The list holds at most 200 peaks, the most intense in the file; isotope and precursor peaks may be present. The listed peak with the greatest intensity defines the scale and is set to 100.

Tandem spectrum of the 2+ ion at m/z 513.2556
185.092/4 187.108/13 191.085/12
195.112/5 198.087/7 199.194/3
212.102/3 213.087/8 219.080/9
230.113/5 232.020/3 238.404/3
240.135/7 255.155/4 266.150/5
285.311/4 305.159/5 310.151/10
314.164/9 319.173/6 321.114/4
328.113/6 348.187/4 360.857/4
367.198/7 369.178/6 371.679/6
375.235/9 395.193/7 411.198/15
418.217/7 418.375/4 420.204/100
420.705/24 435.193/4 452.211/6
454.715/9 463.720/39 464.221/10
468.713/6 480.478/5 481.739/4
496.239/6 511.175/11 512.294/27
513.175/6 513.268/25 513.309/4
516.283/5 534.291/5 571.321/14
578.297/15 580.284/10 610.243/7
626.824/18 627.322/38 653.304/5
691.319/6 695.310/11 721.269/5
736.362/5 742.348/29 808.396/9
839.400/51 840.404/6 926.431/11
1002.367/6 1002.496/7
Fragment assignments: 375.235 y3; 627.322 y5; 314.164 y5^2; 742.348 y6; 371.679 y6^2; 839.400 y7; 420.204 y7^2; 926.431 y8; 463.720 y8^2; 187.108 b2; 305.159 y5-H2O^2; 411.198 y7-H2O^2; 454.715 y8-H2O^2; 266.150 b3-H2O; 185.092 int SP; 213.087 int PD; 328.113 int PDD; 420.705 y7^2 iso1; 464.221 y8^2 iso1; 840.404 y7 iso1
Potential peptides:
1) VSPDDHSLR	0.99
Mods: none | Theoretical neutral mass: 1024.4938 Da | Source protein: YfhO family protein (CT2205, Q8KAF7) | Species: Chlorobaculum tepidum | Observed mass: 1024.497 Da | Specificity: one end was not made by the enzyme

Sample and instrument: Species of origin: Chlorobaculum tepidum TLS. Peptides were generated by digestion with trypsin. The fragments were produced by HCD.